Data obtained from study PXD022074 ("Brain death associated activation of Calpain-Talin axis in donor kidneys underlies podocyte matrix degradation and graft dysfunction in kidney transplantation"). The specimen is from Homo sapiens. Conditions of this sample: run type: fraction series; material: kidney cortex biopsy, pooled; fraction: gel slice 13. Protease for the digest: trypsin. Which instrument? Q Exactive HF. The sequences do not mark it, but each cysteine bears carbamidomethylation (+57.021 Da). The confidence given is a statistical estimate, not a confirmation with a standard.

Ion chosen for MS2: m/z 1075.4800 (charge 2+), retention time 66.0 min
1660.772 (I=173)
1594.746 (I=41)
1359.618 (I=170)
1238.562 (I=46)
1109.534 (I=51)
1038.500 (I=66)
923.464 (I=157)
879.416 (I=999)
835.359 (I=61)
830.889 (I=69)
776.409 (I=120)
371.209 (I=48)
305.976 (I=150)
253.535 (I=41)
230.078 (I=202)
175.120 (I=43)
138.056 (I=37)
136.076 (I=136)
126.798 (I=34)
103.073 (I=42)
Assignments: 175.12 (y1+ +R), 776.41 (y7+), 923.46 (y8+ +F), 1038.50 (y9+ +D), 1109.53 (y10+ +A), 1359.62 (y12+ +SY), 1660.77 (y15+ +PGF), 830.89 (y15++), 879.42 (y16++ +P), 230.08 (b2+ +DN), 136.08 (immonium Y)
Suggested sequence: DNYPPGFSYADFGPQFTAR
Probability: 0.99
Modified residues: none
Chemical formula: C100H132N24O30
Calculated mass: 2148.9541 Da
Backbone bonds with an ion: 9 of 18
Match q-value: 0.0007
Source protein: Tissue alpha-L-fucosidase (FUCA1, P04066)
Precursor neutral mass: 2148.945 Da
Residues whose order the peaks leave open: D1-N2, P5-F7, S8-Y9, G13-A18